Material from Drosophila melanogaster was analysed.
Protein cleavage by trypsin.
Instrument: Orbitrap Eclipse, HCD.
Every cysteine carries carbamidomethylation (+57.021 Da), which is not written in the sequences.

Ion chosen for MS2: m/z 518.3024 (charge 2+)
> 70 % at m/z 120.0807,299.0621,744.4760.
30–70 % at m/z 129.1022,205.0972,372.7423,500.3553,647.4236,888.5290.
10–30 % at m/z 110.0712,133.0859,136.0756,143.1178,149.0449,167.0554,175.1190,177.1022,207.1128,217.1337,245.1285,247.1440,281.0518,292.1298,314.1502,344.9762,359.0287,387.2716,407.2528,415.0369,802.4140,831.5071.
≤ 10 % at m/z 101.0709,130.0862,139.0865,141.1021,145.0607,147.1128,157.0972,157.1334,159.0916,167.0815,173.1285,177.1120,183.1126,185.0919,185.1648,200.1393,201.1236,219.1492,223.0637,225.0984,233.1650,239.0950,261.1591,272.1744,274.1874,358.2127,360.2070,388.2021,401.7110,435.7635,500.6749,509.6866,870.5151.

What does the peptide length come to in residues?
A total of 9 residues.

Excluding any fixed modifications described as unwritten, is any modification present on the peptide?
Nope.

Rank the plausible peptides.
FGSPFLIVR
P(correct): 99%

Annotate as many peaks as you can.
120.08 is imm(F); 744.48 is y6; 500.36 is y4; 647.42 is y5; 205.10 is b2; 372.74 is y6^2+; 888.53 is y8; 387.27 is y3; 831.51 is y7; 407.25 is y7-H2O^2+; 175.12 is y1; 217.13 is int PF-CO; 245.13 is int PF; 177.10 is a2; 292.13 is b3; 274.19 is y2; 358.21 is int PFL; 157.10 is int SP-CO; 185.09 is int SP; 435.76 is y8-H2O^2+; 167.08 is int SP-H2O; 145.06 is int GS; 233.17 is int FL-CO; 870.52 is y8-H2O; 261.16 is int FL

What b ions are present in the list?
b2 and b3.

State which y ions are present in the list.
y1, y2, y3, y4, y5, y6, y7 and y8.

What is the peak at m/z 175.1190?
m/z 175.1190 = y1; the last residue (R), charge 1+.

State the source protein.
Cytochrome c oxidase subunit 7C, mitochondrial (COX7C, Q7JW00), residues 52 to 60.